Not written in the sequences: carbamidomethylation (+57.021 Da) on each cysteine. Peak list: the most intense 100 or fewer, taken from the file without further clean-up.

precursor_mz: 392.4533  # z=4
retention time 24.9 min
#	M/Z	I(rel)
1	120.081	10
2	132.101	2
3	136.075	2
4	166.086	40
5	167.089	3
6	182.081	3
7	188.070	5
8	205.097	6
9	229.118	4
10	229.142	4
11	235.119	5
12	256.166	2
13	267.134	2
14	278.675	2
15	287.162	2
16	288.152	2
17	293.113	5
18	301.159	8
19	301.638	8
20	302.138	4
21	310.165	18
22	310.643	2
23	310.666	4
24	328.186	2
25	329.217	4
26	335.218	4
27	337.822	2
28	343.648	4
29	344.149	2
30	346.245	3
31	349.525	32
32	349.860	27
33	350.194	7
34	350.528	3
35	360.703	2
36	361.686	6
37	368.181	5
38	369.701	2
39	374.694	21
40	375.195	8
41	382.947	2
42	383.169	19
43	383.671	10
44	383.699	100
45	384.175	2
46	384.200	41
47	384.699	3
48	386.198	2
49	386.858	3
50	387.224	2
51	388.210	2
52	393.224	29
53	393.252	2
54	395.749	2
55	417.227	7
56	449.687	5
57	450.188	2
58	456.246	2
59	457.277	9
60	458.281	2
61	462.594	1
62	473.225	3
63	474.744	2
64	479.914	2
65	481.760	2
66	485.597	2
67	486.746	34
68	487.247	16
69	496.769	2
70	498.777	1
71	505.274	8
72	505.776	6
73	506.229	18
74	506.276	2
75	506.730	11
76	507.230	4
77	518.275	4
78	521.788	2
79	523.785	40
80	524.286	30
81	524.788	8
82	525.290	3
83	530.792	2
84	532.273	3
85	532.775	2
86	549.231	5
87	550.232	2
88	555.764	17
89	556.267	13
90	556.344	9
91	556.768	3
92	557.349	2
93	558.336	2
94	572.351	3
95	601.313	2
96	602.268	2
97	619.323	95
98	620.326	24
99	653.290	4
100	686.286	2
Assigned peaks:
182.081 y1+
549.231 y4+
686.286 y5+
343.648 y5++
449.687 y7++
506.229 y8++
337.822 y8+++
555.764 y9++
329.217 b3+
457.277 b4+
229.142 b4++
556.344 b5+
278.675 b5++
335.218 b6++
293.113 y2-H2O+
383.169 y6-H2O++
136.075 imm(Y)
344.149 y5++ iso1
383.671 y6-H2O++ iso1
384.175 y6-H2O++ iso2
450.188 y7++ iso1
458.281 b4+ iso1
506.730 y8++ iso1
507.230 y8++ iso2
550.232 y4+ iso1
556.267 y9++ iso1
556.768 y9++ iso2
557.349 b5+ iso1
Candidate peptides:
- KSLQVIDPHTHEY (99%)
PTMs: none; Formula: C70H107N19O22; Mass error: +0.2 ppm; Share of listed intensity explained: 18%; Precursor neutral mass: 1565.784 Da

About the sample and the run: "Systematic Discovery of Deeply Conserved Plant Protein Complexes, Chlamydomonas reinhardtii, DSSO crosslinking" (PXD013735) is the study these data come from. This one is from Chlamydomonas reinhardtii. Sample details: run type: fraction series; strain: UTEX 90; material: whole-cell native extract; treatment: DSSO crosslinking (0.5 mM, 1 hour); extract: size exclusion chromatography fraction of native extract; fraction: SEC fraction 14. The enzyme used for digestion was chymotrypsin. Spectra were recorded on Orbitrap Fusion Lumos using CID fragmentation.